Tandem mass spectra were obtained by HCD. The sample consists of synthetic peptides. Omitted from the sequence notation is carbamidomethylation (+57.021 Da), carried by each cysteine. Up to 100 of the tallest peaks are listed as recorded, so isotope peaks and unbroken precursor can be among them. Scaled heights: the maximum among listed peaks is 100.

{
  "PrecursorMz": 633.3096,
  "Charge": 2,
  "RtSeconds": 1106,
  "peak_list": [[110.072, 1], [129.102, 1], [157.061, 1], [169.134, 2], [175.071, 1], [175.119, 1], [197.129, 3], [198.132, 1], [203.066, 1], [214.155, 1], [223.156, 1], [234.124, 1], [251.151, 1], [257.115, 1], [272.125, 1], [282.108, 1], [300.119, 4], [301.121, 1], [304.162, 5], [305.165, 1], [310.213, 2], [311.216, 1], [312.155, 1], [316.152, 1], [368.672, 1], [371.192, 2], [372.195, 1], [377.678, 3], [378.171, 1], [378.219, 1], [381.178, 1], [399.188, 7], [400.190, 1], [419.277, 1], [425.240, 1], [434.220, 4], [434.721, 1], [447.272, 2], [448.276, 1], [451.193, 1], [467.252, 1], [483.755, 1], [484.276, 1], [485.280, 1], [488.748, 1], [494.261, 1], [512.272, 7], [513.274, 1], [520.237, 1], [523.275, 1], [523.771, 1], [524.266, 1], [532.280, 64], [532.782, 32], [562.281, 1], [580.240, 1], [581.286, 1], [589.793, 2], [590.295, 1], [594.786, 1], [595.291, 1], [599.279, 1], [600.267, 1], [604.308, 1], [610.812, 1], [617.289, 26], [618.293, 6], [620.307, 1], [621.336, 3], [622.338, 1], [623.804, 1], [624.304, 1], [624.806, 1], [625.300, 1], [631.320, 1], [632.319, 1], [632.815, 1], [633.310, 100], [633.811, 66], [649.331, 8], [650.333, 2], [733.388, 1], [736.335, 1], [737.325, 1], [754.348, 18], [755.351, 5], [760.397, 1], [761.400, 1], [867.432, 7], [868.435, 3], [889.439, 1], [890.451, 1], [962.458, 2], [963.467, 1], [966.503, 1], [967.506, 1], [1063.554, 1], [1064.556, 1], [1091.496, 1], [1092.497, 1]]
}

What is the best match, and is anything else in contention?
SDPVLHPSEER [99%]

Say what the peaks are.
p++ (633.310) | p++ isotope (633.811) | y9++ (532.280) | y9++ isotope (532.782) | y5 (617.289) | y6 (754.348) | b6 (649.331) | y7 (867.432) | b5 (512.272) | b4 (399.188) | y5 isotope (618.293) | y6 isotope (755.351) | y2 (304.162) | y7++ (434.220) | b3 (300.119) | y6++ (377.678) | a6 (621.336) | int PV (197.129) | y7 isotope (868.435) | int PVLH (447.272) | a4 (371.192) | b6 isotope (650.333) | int PVL (310.213) | int PV-CO (169.134) | y10++ (589.793) | b9 (962.458) | p-H2O++ (624.304) | b5 isotope (513.274) | y9 (1063.554) | y8 (966.503) | y7++ isotope (434.721) | y1 (175.119) | p-H2O++ isotope (624.806) | a5 (484.276) | b2 (203.066) | y10++ isotope (590.295) | b4 isotope (400.190) | int LH (251.151) | immonium H (110.072) | b6-H2O (631.320) | a6 isotope (622.338) | y4 (520.237) | b5-H2O (494.261) | y9 isotope (1064.556) | b9 isotope (963.467) | y8 isotope (967.506) | a2 (175.071) | b10 (1091.496) | y9-H2O++ (523.275) | y8++ (483.755) | b4-H2O (381.178) | y2 isotope (305.165) | int PVLH isotope (448.276) | y6-H2O (736.335) | y6-H2O++ (368.672) | a4 isotope (372.195) | b3 isotope (301.121) | y5-NH3 (600.267) | int DPV (312.155) | int PVL isotope (311.216) | b10 isotope (1092.497) | b6-H2O isotope (632.319) | int LH-CO (223.156) | y6-NH3 (737.325) | a3 (272.125) | a5 isotope (485.280) | int DPVL (425.240) | y5-H2O (599.279) | int PV isotope (198.132) | y10-NH3++ (581.286) | int HPSE (451.193) | b3-H2O (282.108)

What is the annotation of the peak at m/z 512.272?
The signal at m/z 512.272 corresponds to b5, namely the first 5 residues (SDPVL), charge 1+.

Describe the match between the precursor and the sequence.
Expected m/z 633.3097; deviation -0.1 ppm.

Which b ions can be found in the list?
b2, b3, b4, b5, b6, b9 and b10.